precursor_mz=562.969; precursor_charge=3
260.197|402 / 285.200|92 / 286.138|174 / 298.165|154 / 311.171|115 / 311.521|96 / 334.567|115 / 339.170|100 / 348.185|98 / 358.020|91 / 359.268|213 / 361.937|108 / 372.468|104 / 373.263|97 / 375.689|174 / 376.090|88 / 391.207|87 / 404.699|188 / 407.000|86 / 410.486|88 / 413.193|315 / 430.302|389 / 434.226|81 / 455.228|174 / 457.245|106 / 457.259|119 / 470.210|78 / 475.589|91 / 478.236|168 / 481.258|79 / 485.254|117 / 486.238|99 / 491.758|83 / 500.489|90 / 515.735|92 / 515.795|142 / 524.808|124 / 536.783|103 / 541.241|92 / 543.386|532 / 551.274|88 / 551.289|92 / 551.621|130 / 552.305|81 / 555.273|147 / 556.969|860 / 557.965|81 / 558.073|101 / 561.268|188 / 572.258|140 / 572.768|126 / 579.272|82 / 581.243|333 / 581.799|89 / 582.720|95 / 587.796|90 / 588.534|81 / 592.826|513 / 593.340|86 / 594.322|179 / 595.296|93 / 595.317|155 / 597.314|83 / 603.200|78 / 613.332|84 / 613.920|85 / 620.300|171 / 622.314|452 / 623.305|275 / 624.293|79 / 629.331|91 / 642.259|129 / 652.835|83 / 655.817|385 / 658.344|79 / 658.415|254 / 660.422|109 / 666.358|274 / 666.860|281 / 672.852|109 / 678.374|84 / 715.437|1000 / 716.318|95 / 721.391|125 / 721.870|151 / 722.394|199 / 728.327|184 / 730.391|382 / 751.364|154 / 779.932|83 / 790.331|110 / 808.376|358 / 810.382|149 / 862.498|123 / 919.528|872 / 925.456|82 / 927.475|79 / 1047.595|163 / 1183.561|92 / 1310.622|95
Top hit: QVQFHQGFGDLAVLK
Confidence: confident, 99%
Formula: C78H119N21O21; Calculated mass: 1685.8889 Da; Backbone bonds with an ion: 13 of 14; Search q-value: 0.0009; Protein match: Unconventional myosin-Ie (MYO1E, Q12965); Location: 896-910; Protein's organism: Homo sapiens; Measured neutral mass: 1685.885 Da; Order taken from the database: L14-K15
Interpreted peaks: y7 715.44; y9 919.53; prec-H2O^3 556.97; y5 543.39; y11^2 592.83; b5-H2O 622.31; y2 260.20; y4 430.30; b12-H2O^2 655.82; y13^2 730.39; b7-NH3 808.38; internal QFH 413.19; y12^2+i 666.86; b5-NH3 623.31; y12^2 666.36; y6 658.42; y3 359.27; internal GDL 286.14; b6-H2O^2 375.69; b11-H2O^2 620.30; y10 1047.60; b6-NH3 751.36; y13-NH3^2 721.87; b10^2 572.77; y13-H2O^2 721.39; y8 862.50; b4-H2O 485.25; b3-NH3 339.17; b4-NH3 486.24; b12-H2O 1310.62; y14^2 779.93

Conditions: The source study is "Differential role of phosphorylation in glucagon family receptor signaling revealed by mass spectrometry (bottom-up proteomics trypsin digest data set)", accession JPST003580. The sample analysed here came from Homo sapiens. Conditions of this sample: strain: FreeStyle 293-F; material: cells; treatment: vehicle (DMSO); time: 10 min. The peptides come from proteins digested with trypsin.